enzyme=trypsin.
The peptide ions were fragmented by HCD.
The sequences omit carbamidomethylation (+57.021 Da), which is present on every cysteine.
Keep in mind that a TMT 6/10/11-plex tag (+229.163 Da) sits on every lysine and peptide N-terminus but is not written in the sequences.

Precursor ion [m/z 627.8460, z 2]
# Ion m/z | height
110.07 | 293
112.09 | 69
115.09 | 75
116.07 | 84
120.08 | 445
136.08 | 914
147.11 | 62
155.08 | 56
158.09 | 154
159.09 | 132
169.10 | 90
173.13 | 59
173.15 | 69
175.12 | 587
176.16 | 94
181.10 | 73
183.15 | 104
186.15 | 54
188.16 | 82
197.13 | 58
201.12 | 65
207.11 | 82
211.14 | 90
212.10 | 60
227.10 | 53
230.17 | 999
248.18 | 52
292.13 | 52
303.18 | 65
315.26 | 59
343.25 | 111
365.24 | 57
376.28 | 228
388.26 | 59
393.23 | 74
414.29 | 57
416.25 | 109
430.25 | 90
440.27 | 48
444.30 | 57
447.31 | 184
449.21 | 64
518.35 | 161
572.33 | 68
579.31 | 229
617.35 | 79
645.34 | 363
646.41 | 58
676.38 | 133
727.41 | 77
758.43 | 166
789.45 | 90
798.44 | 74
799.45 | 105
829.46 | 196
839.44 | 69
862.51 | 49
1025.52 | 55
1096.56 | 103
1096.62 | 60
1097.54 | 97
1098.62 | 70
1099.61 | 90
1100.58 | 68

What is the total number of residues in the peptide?
7 amino acid residues.

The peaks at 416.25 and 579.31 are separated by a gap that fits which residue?
A difference of 163.06 is observed; it matches tyrosine (Y), residue mass 163.06.

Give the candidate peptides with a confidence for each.
WYPIYQR (99%)

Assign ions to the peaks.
[(112.09, "imm. R-NH3"), (136.08, "imm. Y"), (158.09, "y_1-NH3"), (159.09, "imm. W"), (175.12, "y_1"), (230.17, "whole tag"), (303.18, "y_2"), (388.26, "a_1"), (416.25, "b_1"), (449.21, "y_3-NH3"), (579.31, "b_2"), (789.45, "b_4"), (839.44, "y_6")]

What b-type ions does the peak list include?
b1, b2 and b4.